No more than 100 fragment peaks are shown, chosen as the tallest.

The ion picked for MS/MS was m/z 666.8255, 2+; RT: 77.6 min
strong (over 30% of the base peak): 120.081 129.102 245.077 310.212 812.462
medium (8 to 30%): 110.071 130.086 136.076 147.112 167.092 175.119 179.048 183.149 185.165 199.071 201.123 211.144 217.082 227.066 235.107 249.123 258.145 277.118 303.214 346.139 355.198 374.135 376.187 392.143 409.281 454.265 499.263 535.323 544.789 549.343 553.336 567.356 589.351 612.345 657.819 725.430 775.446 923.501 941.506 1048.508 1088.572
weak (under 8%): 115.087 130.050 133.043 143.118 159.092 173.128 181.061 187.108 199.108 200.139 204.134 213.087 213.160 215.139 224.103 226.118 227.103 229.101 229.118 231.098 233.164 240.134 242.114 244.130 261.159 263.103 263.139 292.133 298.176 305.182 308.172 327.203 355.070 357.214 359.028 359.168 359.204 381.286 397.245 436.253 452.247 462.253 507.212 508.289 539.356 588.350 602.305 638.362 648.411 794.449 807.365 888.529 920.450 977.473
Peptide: EDFESLLH[Carbamidomethyl]SAK
Match probability: 90%
Other candidates: none close
Formula: C58H89N15O21
Bonds covered: 9 of 10
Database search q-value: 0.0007
From protein: SLC3A2 protein (SLC3A2, Q08DL0)
Position in protein: 229-239
Species: Bos taurus
Measured neutral mass: 1331.636 Da
Residues the ladder does not order: S9-A10
Labelled peaks: imm. H = 110.07, imm. F = 120.08, y1-H2O = 129.10, y1-NH3 = 130.09, y1 = 147.11, y2-H2O = 200.14, y2-NH3 = 201.12, a2 = 217.08, b2-H2O = 227.07, b2 = 245.08, y3 = 305.18, b3-H2O = 374.14, b3 = 392.14, y8-H2O++ = 462.25, y4 = 499.26, internal-SLLH[Carbamidomethyl] = 508.29, y9++ = 544.79, y10++ = 602.31, y5 = 612.35, p-H2O++ = 657.82, y6 = 725.43, y7-H2O = 794.45, y7 = 812.46, y8-H2O = 923.50, y8 = 941.51, y9 = 1088.57

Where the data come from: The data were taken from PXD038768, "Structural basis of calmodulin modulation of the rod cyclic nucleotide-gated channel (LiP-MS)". Origin (species): Bos taurus. Experimental condition: material: rod outer segment membranes. Proteolysis was carried out with trypsin. Tandem mass spectra were obtained on Orbitrap Exploris 480 by means of HCD fragmentation.